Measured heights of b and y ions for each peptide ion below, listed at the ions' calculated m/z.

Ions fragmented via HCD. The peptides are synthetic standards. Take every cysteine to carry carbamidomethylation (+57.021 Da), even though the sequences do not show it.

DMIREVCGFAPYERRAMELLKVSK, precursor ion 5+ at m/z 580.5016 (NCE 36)
147.113	55 = y1
234.145	87 = y2
247.075	44 = b2
258.634	4 = b4 2+
323.155	13 = b5 2+
333.213	24 = y3
360.159	4 = b3
372.689	4 = b6 2+
444.271	11 = y11 3+
461.308	5 = y4
516.260	9 = b4
573.991	16 = y14 3+
597.670	22 = y15 3+
645.302	53 = b5
646.693	20 = y16 3+
665.700	100 = y17 3+
665.903	5 = y11 2+
719.043	60 = y18 3+
738.008	7 = b18 3+
744.371	29 = b6
752.066	4 = y19 3+
775.703	4 = b19 3+
795.080	4 = y20 3+
813.397	4 = b20 3+
856.096	2 = b21 3+
860.482	4 = y14 2+

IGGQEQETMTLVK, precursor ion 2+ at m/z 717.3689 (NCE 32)
147.113	68 = y1
171.113	45 = b2
228.134	17 = b3
246.181	55 = y2
356.193	33 = b4
359.265	31 = y3
460.313	57 = y4
475.255	2 = y8 2+
485.235	16 = b5
591.353	34 = y5
603.805	5 = y10 2+
613.294	5 = b6
632.316	3 = y11 2+
660.827	6 = y12 2+
692.401	77 = y6
742.337	7 = b7
821.444	89 = y7
949.502	93 = y8
974.425	4 = b9
1075.472	8 = b10
1078.545	100 = y9
1188.557	2 = b11
1206.604	5 = y10
1263.625	19 = y11
1320.646	61 = y12

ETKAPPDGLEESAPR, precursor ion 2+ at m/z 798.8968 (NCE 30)
175.119	2 = y1
272.172	2 = y2
359.193	10 = b3
430.230	48 = b4
527.282	2 = b5
535.759	2 = y10 2+
559.283	2 = y5
584.286	84 = y11 2+
619.804	5 = y12 2+
683.852	5 = y13 2+
688.326	2 = y6
734.376	4 = y14 2+
739.362	1 = b7
858.432	17 = y8
973.458	5 = y9
1070.511	15 = y10
1167.553	100 = b11
1238.601	17 = y12

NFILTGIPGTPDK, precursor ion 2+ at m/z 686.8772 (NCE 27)
147.113	1 = y1
262.119	60 = b2
359.193	22 = y3
375.203	80 = b3
460.240	2 = y4
488.287	9 = b4
517.262	2 = y5
556.322	1 = y11 2+
589.334	5 = b5
614.314	100 = y6
646.356	7 = b6
727.398	7 = y7
759.440	5 = b7
784.420	36 = y8
885.468	61 = y9
998.552	78 = y10
1111.615	34 = b11

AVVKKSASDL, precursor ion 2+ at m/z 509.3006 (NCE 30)
132.102	24 = y1
171.113	66 = b2
247.129	17 = y2
270.181	8 = b3
374.714	7 = y7 2+
424.248	99 = y8 2+
443.753	100 = b9 2+
473.782	25 = y9 2+
613.403	4 = b6
620.325	31 = y6
684.440	7 = b7
748.420	56 = y7
771.472	5 = b8
847.488	71 = y8
886.499	6 = b9

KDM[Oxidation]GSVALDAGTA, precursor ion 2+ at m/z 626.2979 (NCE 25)
191.103	83 = y2
248.124	33 = y3
319.161	11 = y4
353.165	6 = b7 2+
391.165	6 = b3
409.707	17 = b8 2+
434.188	22 = y5
467.221	61 = b9 2+
502.740	50 = b10 2+
531.250	61 = b11 2+
535.218	11 = b5
547.272	17 = y6
581.774	100 = b12 2+
618.309	11 = y7
634.286	50 = b6
705.324	61 = b7
818.408	83 = b8
933.435	89 = b9
1004.472	78 = b10
1061.493	78 = b11

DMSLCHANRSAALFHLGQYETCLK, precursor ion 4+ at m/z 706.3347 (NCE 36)
147.113	97 = y1
247.075	95 = b2
260.197	49 = y2
334.107	70 = b3
420.228	51 = y3
447.191	5 = b4
499.734	8 = y8 2+
521.275	65 = y4
543.234	11 = b9 2+
556.276	3 = y9 2+
571.265	16 = b15 3+
586.750	5 = b10 2+
622.269	30 = b11 2+
624.806	35 = y10 2+
627.966	8 = b17 3+
650.318	30 = y5
657.788	100 = b12 2+
670.653	14 = b18 3+
693.686	14 = y18 3+
698.340	8 = y11 2+
714.330	73 = b13 2+
725.007	3 = b19 3+
739.372	16 = y19 3+
768.021	5 = b20 3+
787.864	35 = b14 2+
790.401	8 = y13 2+
792.716	27 = y20 3+
813.381	43 = y6
830.411	16 = y21 3+
856.393	14 = b15 2+
859.421	46 = y22 3+
869.435	5 = y15 2+
941.446	22 = b17 2+
998.461	97 = y8
1004.507	5 = y17 2+
1040.026	5 = y18 2+
1111.545	38 = y9
1248.604	8 = y10

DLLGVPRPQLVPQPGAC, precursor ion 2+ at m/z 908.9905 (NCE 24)
179.048	4 = y1
229.118	3 = b2
250.086	3 = y2
342.202	2 = b3
399.224	10 = b4
404.160	100 = y4
498.292	8 = b5
629.271	55 = y6
660.348	8 = y12 2+
728.340	3 = y7
738.393	2 = y14 2+
751.446	2 = b7
784.451	1 = b15 2+
819.970	4 = b16 2+
1066.535	1 = y10
1089.641	3 = b10
1188.710	46 = b11
1319.689	14 = y12
1413.821	32 = b13